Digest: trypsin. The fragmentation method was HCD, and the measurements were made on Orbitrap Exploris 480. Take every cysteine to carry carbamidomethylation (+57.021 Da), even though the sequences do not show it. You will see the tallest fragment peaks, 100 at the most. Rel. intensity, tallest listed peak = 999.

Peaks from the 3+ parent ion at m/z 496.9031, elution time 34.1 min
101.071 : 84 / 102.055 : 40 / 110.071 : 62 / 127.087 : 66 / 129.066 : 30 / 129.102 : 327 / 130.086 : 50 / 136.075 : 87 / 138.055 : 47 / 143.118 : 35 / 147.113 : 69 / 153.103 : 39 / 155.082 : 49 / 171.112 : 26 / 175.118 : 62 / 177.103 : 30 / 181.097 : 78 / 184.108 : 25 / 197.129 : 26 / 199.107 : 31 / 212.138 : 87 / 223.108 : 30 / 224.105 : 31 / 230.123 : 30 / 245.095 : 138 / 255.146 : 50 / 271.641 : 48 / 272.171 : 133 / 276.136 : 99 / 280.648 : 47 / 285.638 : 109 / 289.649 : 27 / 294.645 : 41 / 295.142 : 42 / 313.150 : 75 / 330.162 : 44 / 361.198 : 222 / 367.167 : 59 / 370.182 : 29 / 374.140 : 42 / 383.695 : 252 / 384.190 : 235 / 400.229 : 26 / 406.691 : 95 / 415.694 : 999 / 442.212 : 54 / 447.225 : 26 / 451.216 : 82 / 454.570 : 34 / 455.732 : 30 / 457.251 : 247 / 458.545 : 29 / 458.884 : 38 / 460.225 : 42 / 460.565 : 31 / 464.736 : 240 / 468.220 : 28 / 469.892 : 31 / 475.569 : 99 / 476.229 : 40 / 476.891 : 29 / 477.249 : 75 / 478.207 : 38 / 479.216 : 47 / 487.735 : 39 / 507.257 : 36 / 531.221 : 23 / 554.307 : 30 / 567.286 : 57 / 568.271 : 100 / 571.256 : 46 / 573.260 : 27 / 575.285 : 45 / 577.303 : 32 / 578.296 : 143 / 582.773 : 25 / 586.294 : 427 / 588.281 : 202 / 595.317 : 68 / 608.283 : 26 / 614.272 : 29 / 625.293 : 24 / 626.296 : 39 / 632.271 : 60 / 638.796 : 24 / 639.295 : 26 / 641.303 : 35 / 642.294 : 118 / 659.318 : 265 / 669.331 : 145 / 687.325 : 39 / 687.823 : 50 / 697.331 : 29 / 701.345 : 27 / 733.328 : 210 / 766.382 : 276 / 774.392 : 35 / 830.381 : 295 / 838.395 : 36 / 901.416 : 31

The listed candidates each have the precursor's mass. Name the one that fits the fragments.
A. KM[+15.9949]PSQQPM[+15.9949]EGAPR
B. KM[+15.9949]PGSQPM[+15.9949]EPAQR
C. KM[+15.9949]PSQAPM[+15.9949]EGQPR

It is C, KM[+15.9949]PSQAPM[+15.9949]EGQPR. Match counts for b and y ions: 9 for A, 2 for B and 17 for C.

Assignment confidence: 99%
Labelled peaks: Q immonium at 101.071 | E immonium at 102.055 | y1 at 175.118 | b2-CH4SO at 212.138 | int(M[+15.9949]P) at 245.095 | y2-NH3 at 255.146 | y2 at 272.171 | b2 at 276.136 | b5-H2O++ at 285.638 | b5++ at 294.645 | int(PSQ-H2O) at 295.142 | int(PSQ) at 313.150 | b6++ at 330.162 | y6++ at 367.167 | int(PM[+15.9949]E) at 374.140 | y7-CH4SO++ at 383.695 | int(PSQA) at 384.190 | y3 at 400.229 | y7-H2O++ at 406.691 | y7++ at 415.694 | b4-H2O at 442.212 | y8++ at 451.216 | y4 at 457.251 | b4 at 460.225 | p-CH4SO+++ at 475.569 | b5-NH3 at 571.256 | y5 at 586.294 | b5 at 588.281 | b6-CH4SO at 595.317 | b6-H2O at 641.303 | b6-NH3 at 642.294 | b6 at 659.318 | y6-CH4SO at 669.331 | y6 at 733.328 | y7-CH4SO at 766.382 | y7 at 830.381 | y8 at 901.416